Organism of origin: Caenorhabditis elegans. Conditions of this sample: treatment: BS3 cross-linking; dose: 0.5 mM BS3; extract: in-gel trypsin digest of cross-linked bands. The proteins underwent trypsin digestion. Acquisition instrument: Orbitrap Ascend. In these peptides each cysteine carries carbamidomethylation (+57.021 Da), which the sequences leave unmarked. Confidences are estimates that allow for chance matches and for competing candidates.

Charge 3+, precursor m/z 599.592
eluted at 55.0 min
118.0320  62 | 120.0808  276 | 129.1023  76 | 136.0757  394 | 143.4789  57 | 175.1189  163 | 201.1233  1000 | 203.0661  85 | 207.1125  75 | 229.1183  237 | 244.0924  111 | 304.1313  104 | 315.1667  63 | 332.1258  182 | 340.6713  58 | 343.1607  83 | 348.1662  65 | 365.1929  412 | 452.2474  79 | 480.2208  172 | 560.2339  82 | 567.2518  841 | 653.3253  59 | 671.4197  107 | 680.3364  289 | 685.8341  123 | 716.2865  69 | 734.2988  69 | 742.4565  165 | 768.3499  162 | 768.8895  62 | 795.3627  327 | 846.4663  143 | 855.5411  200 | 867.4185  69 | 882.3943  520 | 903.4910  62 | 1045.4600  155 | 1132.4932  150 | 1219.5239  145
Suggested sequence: DIDSFSSYSDISDW(kyn)R, high, 90%
Intensity explained: 72%
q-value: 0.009
Species: Caenorhabditis elegans
Residues the ladder does not order: D1-I2, D3-F5
Labelled peaks: 201.1233 a2; 567.2518 y4; 882.3943 y7; 365.1929 y2; 136.0757 imm(Y); 795.3627 y6; 680.3364 y5; 120.0808 imm(F); 229.1183 b2; 480.2208 y3; 175.1189 y1; 1045.4600 y8; 1132.4932 y9; 1219.5239 y10; 203.0661 int(DS); 560.2339 b5-H2O; 734.2988 b7-H2O; 348.1662 y2-NH3; 340.6713 y5(2+)